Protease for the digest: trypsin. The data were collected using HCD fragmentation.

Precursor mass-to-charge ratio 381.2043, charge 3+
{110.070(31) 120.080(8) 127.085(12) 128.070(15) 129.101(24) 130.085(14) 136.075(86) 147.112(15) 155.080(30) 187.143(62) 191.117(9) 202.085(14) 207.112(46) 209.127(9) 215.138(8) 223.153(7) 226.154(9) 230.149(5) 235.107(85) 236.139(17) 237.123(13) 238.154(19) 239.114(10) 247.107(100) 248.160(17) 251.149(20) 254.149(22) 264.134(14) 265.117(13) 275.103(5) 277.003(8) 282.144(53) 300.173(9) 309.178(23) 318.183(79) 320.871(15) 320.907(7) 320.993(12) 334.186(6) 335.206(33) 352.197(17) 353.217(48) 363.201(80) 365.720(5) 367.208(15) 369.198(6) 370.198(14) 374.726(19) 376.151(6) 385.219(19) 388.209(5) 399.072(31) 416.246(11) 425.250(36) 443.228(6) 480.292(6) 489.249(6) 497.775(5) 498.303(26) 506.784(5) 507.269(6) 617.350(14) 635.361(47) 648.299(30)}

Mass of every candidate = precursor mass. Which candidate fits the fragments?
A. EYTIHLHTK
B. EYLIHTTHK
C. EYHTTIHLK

Answer: A, EYTIHLHTK.

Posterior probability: 0.99
Fragment assignments:
  136.075 immonium Y
  318.183 y5(2+)
  635.361 y5
  425.250 y7(2+)
  110.070 immonium H
  498.303 y4
  129.101 y1-H2O
  309.178 y5-H2O(2+)
  385.219 y3
  374.726 y6(2+)
  352.197 internal TIH
  248.160 y2
  147.112 y1
  367.208 y3-H2O
  130.085 y1-NH3
  617.350 y5-H2O
  265.117 a2
  416.246 y7-H2O(2+)
  376.151 b3-H2O
  334.186 internal TIH-H2O
  489.249 b8-H2O(2+)
  480.292 y4-H2O
  365.720 y6-H2O(2+)
  230.149 y2-H2O
  388.209 internal HLH
  275.103 b2-H2O
  506.784 y8(2+)
  497.775 y8-H2O(2+)